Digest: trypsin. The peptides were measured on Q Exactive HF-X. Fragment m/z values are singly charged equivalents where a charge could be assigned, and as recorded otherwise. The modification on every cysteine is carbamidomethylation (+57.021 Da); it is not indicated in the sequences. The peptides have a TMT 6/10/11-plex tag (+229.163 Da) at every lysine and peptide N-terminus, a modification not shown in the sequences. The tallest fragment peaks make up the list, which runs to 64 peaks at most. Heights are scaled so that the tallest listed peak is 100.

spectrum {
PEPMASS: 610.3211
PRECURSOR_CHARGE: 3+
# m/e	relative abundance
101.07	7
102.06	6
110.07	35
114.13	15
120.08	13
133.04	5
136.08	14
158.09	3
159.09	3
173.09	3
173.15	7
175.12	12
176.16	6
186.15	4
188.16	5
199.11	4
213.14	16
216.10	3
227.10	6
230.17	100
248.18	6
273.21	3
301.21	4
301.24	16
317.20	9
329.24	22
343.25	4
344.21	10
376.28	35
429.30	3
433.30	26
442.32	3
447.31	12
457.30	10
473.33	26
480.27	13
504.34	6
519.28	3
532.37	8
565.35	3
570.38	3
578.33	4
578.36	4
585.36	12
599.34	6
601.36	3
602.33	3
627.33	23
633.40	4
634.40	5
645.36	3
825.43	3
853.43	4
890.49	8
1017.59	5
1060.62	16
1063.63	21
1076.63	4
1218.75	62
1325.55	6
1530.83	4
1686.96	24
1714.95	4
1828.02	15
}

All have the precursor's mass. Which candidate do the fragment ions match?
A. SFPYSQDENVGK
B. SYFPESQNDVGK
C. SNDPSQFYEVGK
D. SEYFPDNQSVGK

Answer B: SYFPESQNDVGK.

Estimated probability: 0.99
Fragment annotation: Q immonium = 101.07, E immonium = 102.06, F immonium = 120.08, Y immonium = 136.08, whole tag = 230.17, b1 = 317.20, y1 = 376.28, y2 = 433.30, b2 = 480.27, y3 = 532.37, a3 = 599.34, b3 = 627.33, a5 = 825.43, b5 = 853.43